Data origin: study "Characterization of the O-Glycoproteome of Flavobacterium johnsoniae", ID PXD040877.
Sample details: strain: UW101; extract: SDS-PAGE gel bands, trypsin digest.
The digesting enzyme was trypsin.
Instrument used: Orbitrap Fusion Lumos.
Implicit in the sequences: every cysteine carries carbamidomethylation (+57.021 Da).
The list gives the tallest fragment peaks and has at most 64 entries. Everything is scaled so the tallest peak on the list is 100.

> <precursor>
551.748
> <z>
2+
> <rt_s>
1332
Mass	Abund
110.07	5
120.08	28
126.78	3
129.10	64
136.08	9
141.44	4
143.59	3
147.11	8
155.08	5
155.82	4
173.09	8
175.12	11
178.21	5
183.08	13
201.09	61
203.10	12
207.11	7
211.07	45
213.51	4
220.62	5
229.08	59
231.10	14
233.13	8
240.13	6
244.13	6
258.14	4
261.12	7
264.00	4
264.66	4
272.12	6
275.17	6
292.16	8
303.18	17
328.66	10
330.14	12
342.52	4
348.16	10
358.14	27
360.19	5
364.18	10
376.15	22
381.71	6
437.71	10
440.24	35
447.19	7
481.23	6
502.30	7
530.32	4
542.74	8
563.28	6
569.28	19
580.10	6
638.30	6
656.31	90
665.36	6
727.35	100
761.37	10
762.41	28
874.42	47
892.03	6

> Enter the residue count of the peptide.
It has 10 residues.

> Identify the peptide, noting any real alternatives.
(+26.02)-DSFASEHGAR
Assignment confidence: very likely
Competing matches: none

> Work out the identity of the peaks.
- 110.07: immonium H
- 120.08: immonium F
- 175.12: y1+
- 201.09: a2+
- 211.07: b2-H2O+
- 229.08: b2+
- 303.18: y3+
- 328.66: y6++
- 348.16: a3+
- 358.14: b3-H2O+
- 364.18: y7++
- 376.15: b3+
- 437.71: y8++
- 440.24: y4+
- 447.19: b4+
- 481.23: y9++
- 542.74: parent-H2O++
- 569.28: y5+
- 638.30: y6-H2O+
- 656.31: y6+
- 727.35: y7+
- 874.42: y8+

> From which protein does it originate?
ATP synthase gamma chain (atpG, A5FL19), residues 231 to 240.

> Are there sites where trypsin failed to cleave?
It has none.

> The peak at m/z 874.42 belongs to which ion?
Identity of m/z 874.42: y8+ - the last 8 residues (FASEHGAR), charge 1+.

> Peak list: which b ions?
b2, b3 and b4.